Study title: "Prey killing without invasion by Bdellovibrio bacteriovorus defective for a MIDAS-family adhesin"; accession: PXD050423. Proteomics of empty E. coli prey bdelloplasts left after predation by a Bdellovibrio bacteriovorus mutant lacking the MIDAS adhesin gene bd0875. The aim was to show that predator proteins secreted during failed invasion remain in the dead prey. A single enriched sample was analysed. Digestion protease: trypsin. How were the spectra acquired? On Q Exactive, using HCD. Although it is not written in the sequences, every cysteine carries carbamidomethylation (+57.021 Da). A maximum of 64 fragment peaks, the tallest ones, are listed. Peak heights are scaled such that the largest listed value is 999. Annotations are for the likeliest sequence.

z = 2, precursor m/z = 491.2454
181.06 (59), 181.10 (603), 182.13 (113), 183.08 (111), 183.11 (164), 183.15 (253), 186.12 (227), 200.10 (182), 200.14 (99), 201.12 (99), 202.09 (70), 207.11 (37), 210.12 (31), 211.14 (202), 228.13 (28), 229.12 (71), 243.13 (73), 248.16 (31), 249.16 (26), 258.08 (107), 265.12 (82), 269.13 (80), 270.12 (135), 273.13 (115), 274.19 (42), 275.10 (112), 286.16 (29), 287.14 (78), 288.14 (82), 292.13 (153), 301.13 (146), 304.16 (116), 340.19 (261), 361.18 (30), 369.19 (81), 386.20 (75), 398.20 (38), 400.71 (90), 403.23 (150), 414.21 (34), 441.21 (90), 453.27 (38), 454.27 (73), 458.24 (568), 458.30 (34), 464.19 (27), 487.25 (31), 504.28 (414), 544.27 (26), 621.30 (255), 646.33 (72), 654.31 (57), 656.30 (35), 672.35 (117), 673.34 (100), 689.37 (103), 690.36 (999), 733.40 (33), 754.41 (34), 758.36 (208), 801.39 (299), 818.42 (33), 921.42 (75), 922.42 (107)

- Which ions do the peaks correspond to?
  275.10 (b2-NH3); 287.14 (y2-NH3); 292.13 (b2); 304.16 (y2); 386.20 (y3-NH3); 400.71 (y6-H2O 2+); 403.23 (y3); 487.25 (y4-NH3); 504.28 (y4); 672.35 (y5-H2O); 673.34 (y5-NH3); 690.36 (y5); 801.39 (y6-NH3); 818.42 (y6)

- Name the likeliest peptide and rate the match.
  1. YQWTVER: almost certain

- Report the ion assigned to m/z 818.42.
  Identity of m/z 818.42: y6 - the last 6 residues (QWTVER), charge 1+.

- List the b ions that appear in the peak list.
  b2.

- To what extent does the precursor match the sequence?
  From the calculated m/z, 491.2431, an error of +4.8 ppm follows.